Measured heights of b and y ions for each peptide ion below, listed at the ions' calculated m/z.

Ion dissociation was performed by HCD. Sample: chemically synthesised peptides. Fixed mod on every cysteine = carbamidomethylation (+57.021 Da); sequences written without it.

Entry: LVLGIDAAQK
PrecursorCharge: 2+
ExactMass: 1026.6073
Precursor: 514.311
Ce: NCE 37
data:
  815.462: 805  # y(8)
  702.378: 709  # y(7)
  645.357: 174  # y(6)
  532.273: 279  # y(5)
  346.208: 388  # y(3)
  275.171: 243  # y(2)
  213.160: 892  # b(2)
  147.113: 999  # y(1)

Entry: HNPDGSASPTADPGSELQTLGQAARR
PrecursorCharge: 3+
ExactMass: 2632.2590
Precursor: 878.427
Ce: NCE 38
data:
  1483.798: 67  # y(14)
  1329.723: 4  # y(12)
  1248.607: 4  # y(25) 2+
  1191.586: 39  # y(24) 2+
  1150.476: 14  # b(12)
  1143.059: 6  # y(23) 2+
  1113.649: 8  # y(10)
  1085.546: 35  # y(22) 2+
  1057.035: 5  # y(21) 2+
  1013.519: 6  # y(20) 2+
  1000.565: 6  # y(9)
  978.001: 13  # y(19) 2+
  934.485: 29  # y(18) 2+
  885.958: 5  # y(17) 2+
  872.506: 10  # y(8)
  863.364: 3  # b(9)
  835.434: 5  # y(16) 2+
  799.916: 9  # y(15) 2+
  771.458: 8  # y(7)
  766.311: 17  # b(8)
  742.402: 999  # y(14) 2+
  693.876: 9  # y(13) 2+
  679.279: 9  # b(7)
  665.365: 10  # y(12) 2+
  658.374: 14  # y(6)
  621.849: 7  # y(11) 2+
  608.242: 6  # b(6)
  557.328: 35  # y(10) 2+
  521.210: 4  # b(5)
  500.786: 6  # y(9) 2+
  473.294: 7  # y(4)
  464.189: 10  # b(4)
  436.757: 4  # y(8) 2+
  402.257: 4  # y(3)
  386.233: 4  # y(7) 2+
  349.162: 3  # b(3)
  331.220: 6  # y(2)
  329.691: 2  # y(6) 2+
  252.109: 502  # b(2)
  175.119: 90  # y(1)

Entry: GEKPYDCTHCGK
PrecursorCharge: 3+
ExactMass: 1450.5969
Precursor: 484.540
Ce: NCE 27
data:
  877.329: 87  # y(7)
  762.302: 53  # y(6)
  690.309: 66  # b(6)
  633.274: 185  # y(10) 2+
  624.742: 55  # b(10) 2+
  602.271: 44  # y(5)
  569.226: 999  # y(9) 2+
  520.700: 61  # y(8) 2+
  501.224: 86  # y(4)
  381.655: 68  # y(6) 2+
  364.165: 91  # y(3)
  204.134: 40  # y(2)
  187.071: 65  # b(2)

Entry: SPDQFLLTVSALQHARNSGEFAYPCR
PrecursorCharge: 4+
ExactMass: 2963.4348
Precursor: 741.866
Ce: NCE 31
data:
  1269.140: 38  # y(22) 2+
  1200.510: 20  # y(10)
  1195.605: 90  # y(21) 2+
  1185.595: 15  # b(22) 2+
  1139.063: 268  # y(20) 2+
  1082.521: 471  # y(19) 2+
  1076.543: 51  # b(20) 2+
  1031.997: 316  # y(18) 2+
  982.463: 999  # y(17) 2+
  942.414: 35  # y(7)
  938.947: 293  # y(16) 2+
  927.457: 75  # y(24) 3+
  903.429: 387  # y(15) 2+
  902.462: 93  # b(8)
  889.115: 34  # y(23) 3+
  877.438: 29  # b(24) 3+
  846.887: 532  # y(14) 2+
  846.429: 146  # y(22) 3+
  813.371: 195  # y(6)
  801.414: 177  # b(7)
  797.406: 237  # y(21) 3+
  790.733: 62  # b(22) 3+
  782.857: 711  # y(13) 2+
  769.404: 14  # b(14) 2+
  767.054: 58  # b(21) 3+
  759.711: 332  # y(20) 3+
  722.017: 324  # y(19) 3+
  718.031: 117  # b(20) 3+
  714.328: 351  # y(12) 2+
  688.334: 383  # y(18) 3+
  688.330: 383  # b(6)
  678.809: 107  # y(11) 2+
  666.303: 315  # y(5)
  655.311: 249  # y(17) 3+
  626.301: 75  # y(16) 3+
  602.622: 60  # y(15) 3+
  595.266: 346  # y(4)
  575.246: 244  # b(5)
  564.927: 25  # y(14) 3+
  522.241: 84  # y(13) 3+
  432.202: 618  # y(3)
  428.178: 394  # b(4)
  407.189: 31  # y(6) 2+
  335.150: 31  # y(2)
  300.119: 374  # b(3)
  298.136: 70  # y(4) 2+
  216.605: 92  # y(3) 2+
  185.092: 349  # b(2)
  175.119: 117  # y(1)

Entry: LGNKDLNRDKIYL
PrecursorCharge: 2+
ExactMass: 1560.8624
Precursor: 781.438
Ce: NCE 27
data:
  1277.721: 16  # y(10)
  1267.712: 85  # b(11)
  1154.628: 85  # b(10)
  1149.626: 122  # y(9)
  1034.599: 92  # y(8)
  1026.533: 64  # b(9)
  921.515: 44  # y(7)
  911.506: 19  # b(8)
  807.472: 18  # y(6)
  755.405: 10  # b(7)
  724.896: 206  # y(12) 2+
  715.891: 823  # b(12) 2+
  696.386: 46  # y(11) 2+
  651.371: 12  # y(5)
  641.362: 22  # b(6)
  639.364: 43  # y(10) 2+
  634.359: 999  # b(11) 2+
  577.817: 344  # b(10) 2+
  536.344: 54  # y(4)
  528.278: 68  # b(5)
  513.770: 26  # b(9) 2+
  413.251: 23  # b(4)
  408.249: 19  # y(3)
  295.165: 120  # y(2)
  285.156: 25  # b(3)
  171.113: 17  # b(2)
  132.102: 5  # y(1)

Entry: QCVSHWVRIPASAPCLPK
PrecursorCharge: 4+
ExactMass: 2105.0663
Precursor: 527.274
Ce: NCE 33
data:
  940.492: 70  # y(9)
  859.962: 41  # y(15) 2+
  843.439: 40  # y(8)
  816.446: 41  # y(14) 2+
  772.402: 127  # y(7)
  747.916: 401  # y(13) 2+
  746.878: 71  # b(13) 2+
  711.359: 82  # b(12) 2+
  685.370: 66  # y(6)
  667.843: 53  # b(11) 2+
  660.010: 85  # y(17) 3+
  654.876: 233  # y(12) 2+
  614.333: 919  # y(5)
  606.666: 60  # y(16) 3+
  605.342: 57  # y(11) 2+
  583.798: 14  # b(9) 2+
  573.643: 121  # y(15) 3+
  544.633: 149  # y(14) 3+
  517.280: 191  # y(4)
  470.750: 57  # y(9) 2+
  388.165: 15  # b(3)
  357.250: 186  # y(3)
  343.189: 64  # y(6) 2+
  307.670: 636  # y(5) 2+
  289.096: 42  # b(2)
  244.166: 999  # y(2)
  147.113: 180  # y(1)

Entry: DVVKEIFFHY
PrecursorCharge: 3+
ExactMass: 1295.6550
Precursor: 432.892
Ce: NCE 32
data:
  983.499: 72  # y(7)
  855.404: 444  # y(6)
  726.361: 157  # y(5)
  684.393: 75  # b(6)
  613.277: 395  # y(4)
  571.309: 311  # b(5)
  541.787: 103  # y(8) 2+
  492.253: 326  # y(7) 2+
  466.208: 434  # y(3)
  319.140: 999  # y(2)
  314.171: 50  # b(3)
  307.142: 48  # y(4) 2+
  215.103: 276  # b(2)
  182.081: 66  # y(1)

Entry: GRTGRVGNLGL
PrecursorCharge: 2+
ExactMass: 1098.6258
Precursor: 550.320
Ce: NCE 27
data:
  886.510: 999  # y(9)
  785.463: 278  # y(8)
  528.300: 993  # b(5)
  521.809: 534  # y(10) 2+
  484.773: 463  # b(10) 2+
  456.262: 259  # b(9) 2+
  399.720: 324  # b(8) 2+
  214.130: 546  # b(2)
  189.123: 586  # y(2)
  132.102: 532  # y(1)